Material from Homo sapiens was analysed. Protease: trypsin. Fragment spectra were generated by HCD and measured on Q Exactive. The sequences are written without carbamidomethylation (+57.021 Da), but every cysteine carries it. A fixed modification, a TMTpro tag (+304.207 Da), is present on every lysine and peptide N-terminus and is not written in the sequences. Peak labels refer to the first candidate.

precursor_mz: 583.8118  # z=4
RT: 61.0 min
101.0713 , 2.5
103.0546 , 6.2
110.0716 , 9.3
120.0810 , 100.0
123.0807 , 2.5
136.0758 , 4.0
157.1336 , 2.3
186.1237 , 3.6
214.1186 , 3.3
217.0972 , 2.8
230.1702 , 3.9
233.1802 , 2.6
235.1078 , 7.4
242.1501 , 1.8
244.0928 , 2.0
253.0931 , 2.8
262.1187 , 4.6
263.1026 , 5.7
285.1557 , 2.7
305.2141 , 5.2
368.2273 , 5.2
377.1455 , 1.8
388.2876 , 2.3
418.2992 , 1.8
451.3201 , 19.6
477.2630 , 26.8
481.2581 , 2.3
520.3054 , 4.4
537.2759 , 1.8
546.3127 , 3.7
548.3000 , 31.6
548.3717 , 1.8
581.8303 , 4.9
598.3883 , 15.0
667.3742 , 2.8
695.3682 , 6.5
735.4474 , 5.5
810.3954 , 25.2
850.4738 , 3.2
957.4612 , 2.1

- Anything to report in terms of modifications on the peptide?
  No.

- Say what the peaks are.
  451.3201: y1 +K, 598.3883: y2 +F, 735.4474: y3 +H, 368.2273: y3^2, 850.4738: y4 +D, 546.3127: y6^2 +LQ, 581.8303: y7^2 +A, 477.2630: b2 +GD, 548.3000: b3 +A, 695.3682: b4 +F, 810.3954: b5 +D, 957.4612: b6 +F, 481.2581: y5-NH3^2, 520.3054: a3, 667.3742: a4, 186.1237: NV-CO internal, 214.1186: NV internal, 235.1078: FD-CO internal, 242.1501: LQ internal, 244.0928: QD internal, 253.0931: DH internal, 262.1187: FN internal, 263.1026: FD internal, 285.1557: NVA internal, 377.1455: DFN internal, 101.0713: immonium Q, 110.0716: immonium H, 120.0810: immonium F, 305.2141: cleaved tag

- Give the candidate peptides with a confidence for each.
  GDAFDFNVALQDHFK
ID confidence: 99%

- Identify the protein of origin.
  Adaptin ear-binding coat-associated protein 2 (NECAP2, Q9NVZ3), residues 113 to 127.

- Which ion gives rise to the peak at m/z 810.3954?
  Assignment for m/z 810.3954: b5, i.e. the first 5 residues (GDAFD), charge 1+.

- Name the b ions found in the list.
  b2, b3, b4, b5 and b6.